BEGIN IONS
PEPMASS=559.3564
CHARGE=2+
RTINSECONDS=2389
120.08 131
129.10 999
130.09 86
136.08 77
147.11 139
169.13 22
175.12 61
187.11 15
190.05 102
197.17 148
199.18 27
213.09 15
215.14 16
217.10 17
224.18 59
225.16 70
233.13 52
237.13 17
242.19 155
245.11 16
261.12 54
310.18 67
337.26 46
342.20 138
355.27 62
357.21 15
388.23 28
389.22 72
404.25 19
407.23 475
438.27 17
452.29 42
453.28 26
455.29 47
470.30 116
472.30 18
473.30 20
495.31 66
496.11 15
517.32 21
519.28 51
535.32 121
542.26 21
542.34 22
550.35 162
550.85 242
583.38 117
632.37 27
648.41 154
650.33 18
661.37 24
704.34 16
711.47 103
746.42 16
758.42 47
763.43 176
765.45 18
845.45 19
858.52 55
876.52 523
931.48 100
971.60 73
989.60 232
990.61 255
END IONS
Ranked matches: {"KLLDLKPYK": 0.99}
Taxon: Homo sapiens
Fragment matches: 129.10 = y1-H2O+; 130.09 = y1-NH3+; 136.08 = imm. Y; 147.11 = y1+; 224.18 = b2-H2O+; 225.16 = b2-NH3+; 233.13 = internal PY-CO; 242.19 = b2+; 261.12 = internal PY; 310.18 = y2+; 337.26 = b3-H2O+; 342.20 = internal LLD; 355.27 = b3+; 357.21 = internal DLK; 389.22 = y3-H2O+; 407.23 = y3+; 452.29 = b4-H2O+; 453.28 = b4-NH3+; 455.29 = internal LLDL; 470.30 = b4+; 495.31 = y8++; 517.32 = y4-H2O+; 535.32 = y4+; 550.35 = precursor-H2O++; 550.85 = precursor-NH3++; 583.38 = b5+; 648.41 = y5+; 711.47 = b6+; 763.43 = y6+; 858.52 = y7-H2O+; 876.52 = y7+; 971.60 = b8+; 989.60 = y8+; 990.61 = y8+ 13C

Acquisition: The biological material was derived from Homo sapiens. How were the ions fragmented? By HCD.